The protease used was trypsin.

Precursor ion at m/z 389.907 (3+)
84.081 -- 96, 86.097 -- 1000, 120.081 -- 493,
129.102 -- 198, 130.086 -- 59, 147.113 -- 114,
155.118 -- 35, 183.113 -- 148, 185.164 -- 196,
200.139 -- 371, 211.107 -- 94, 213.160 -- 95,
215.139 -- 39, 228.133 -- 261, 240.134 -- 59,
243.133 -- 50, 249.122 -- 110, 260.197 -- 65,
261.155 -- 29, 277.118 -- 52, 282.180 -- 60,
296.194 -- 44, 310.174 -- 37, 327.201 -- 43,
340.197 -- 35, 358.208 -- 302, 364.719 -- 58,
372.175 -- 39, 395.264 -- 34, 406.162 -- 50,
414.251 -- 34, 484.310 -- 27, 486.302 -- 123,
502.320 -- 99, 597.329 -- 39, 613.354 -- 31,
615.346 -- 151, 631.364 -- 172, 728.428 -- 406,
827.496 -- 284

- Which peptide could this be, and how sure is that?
  * LNIVIEKPNK: very high, 99%

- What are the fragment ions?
  y(1) = 147.11; y(2) = 261.16; y(3) = 358.21; y(4) = 486.30; y(5) = 615.35; y(6) = 728.43; y(6)^2 = 364.72; y(7) = 827.50; y(7)^2 = 414.25; b(2) = 228.13; y(1)-18 = 129.10; y(1)-17 = 130.09; y(3)-18 = 340.20; y(5)-18 = 597.33; b(2)-17 = 211.11; a(2) = 200.14; internal IV-28 = 185.16; internal IV = 213.16; internal IE-28 = 215.14; internal IE = 243.13; internal NIV = 327.20; imm(K-17) = 84.08; imm(L/I) = 86.10

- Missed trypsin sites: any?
  No site was missed.

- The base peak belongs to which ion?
  The ion at m/z 86.097 is imm(L/I), corresponding to the immonium ion of leucine or isoleucine.

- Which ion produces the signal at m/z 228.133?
  At m/z 228.133 the ion is b(2), which denotes the first 2 residues (LN), charge 1+.